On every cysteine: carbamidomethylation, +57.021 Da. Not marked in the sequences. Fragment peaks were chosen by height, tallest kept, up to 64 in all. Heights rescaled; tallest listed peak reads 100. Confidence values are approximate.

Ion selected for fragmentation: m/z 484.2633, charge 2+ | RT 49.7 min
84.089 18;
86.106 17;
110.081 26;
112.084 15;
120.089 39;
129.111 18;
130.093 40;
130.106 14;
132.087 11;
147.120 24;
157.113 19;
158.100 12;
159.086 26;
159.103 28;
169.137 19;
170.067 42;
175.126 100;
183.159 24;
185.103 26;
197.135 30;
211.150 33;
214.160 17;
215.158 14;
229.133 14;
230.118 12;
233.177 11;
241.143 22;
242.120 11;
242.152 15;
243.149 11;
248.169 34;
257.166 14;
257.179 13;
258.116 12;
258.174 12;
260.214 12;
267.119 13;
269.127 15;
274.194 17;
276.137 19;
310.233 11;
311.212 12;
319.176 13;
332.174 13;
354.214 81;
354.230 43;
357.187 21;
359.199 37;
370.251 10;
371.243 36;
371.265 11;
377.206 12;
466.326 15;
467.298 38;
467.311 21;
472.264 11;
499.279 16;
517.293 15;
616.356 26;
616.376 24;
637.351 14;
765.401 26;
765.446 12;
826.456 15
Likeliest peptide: no reliable match

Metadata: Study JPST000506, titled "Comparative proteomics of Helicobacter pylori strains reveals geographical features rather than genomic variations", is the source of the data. Recorded for this sample: organism: Helicobacter pylori. The digest was prepared with trypsin.